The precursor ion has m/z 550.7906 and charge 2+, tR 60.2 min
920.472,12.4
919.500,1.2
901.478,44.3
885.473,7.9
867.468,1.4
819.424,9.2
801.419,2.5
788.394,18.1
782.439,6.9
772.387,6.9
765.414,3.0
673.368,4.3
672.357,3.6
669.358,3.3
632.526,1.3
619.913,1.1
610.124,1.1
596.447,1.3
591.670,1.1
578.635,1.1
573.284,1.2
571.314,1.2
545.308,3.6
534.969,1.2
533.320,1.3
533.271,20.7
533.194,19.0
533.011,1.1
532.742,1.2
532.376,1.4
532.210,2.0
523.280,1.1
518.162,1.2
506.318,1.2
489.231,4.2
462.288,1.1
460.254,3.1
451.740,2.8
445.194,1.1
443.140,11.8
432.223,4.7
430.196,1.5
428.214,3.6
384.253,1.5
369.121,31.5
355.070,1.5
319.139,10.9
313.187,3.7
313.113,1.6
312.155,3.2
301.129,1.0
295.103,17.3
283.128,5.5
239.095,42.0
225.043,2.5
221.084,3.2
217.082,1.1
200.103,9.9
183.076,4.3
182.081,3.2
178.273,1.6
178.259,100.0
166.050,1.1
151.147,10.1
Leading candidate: AQLDQLLHY
Confidence: 99%
Mods: none
Formula: C50H77N13O15
Precursor error: +0.4 ppm
Protein's organism: Homo sapiens
Order not shown by the fragments: A1-Q2
Explained peaks:
182.081 y1
319.139 y2
432.223 y3
545.308 y4
673.368 y5
788.394 y6
901.478 y7
200.103 b2
313.187 b3
428.214 b4
669.358 b6
782.439 b7
919.500 b8
460.254 b8^2
301.129 y2-18
183.076 b2-17
765.414 b7-17
451.740 b8-17^2
Further peaks fit a co-eluting peptide: DTLDKVFTY/2 at m/z 551.28, with b2 217.082, y2 283.128, y3 430.196, b4 445.194, b5 573.284, b6 672.357, y6 772.387, b7 819.424, y7 885.473, b8 920.472

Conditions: The sample was prepared from Homo sapiens. Sample conditions: material: brain tumor tissue; clinical group: medulloblastoma; extract: HLA class I immunoprecipitation (W6/32). These peptides were analyzed without prior protease digestion. Recorded with CID fragmentation (instrument: Orbitrap Fusion Lumos).